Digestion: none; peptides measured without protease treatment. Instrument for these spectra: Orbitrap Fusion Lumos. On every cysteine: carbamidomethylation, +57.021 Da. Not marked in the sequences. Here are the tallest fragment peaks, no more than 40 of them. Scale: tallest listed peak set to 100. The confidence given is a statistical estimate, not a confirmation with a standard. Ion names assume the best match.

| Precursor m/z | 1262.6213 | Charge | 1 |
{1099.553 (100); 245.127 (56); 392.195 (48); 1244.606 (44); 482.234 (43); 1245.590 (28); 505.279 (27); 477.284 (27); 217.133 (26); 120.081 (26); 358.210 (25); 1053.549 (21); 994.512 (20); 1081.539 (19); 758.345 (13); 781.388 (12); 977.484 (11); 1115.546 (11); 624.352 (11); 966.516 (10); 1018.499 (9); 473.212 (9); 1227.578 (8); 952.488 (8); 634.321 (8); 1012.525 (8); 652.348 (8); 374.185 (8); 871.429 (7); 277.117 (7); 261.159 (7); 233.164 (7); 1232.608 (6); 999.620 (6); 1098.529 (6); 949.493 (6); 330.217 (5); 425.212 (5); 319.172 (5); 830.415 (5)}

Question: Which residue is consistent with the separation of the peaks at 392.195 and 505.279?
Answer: Measured gap 113.084 versus residue mass 113.084: a match to leucine or isoleucine (L/I).

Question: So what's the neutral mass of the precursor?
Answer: It is 1261.614 Da, since (m/z − 1.00728) × 1 gives that value.

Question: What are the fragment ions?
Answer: 425.212 [y3]; 482.234 [y4]; 758.345 [y6]; 871.429 [y7]; 1018.499 [y8]; 1115.546 [y9]; 245.127 [b2]; 392.195 [b3]; 505.279 [b4]; 652.348 [b5]; 781.388 [b6]; 994.512 [b8]; 1081.539 [b9]; 1098.529 [y9-NH3]; 977.484 [b8-NH3]; 217.133 [a2]; 477.284 [a4]; 624.352 [a5]; 966.516 [a8]; 1053.549 [a9]; 1244.606 [parent-H2O]; 1245.590 [parent-NH3]; 233.164 [internal FI-CO]; 261.159 [internal FI]; 277.117 [internal FE]; 358.210 [internal PFI]; 634.321 [internal PFIFE]; 120.081 [imm(F)]

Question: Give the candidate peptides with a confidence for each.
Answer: FPFIFEGRSY
Confidence: very high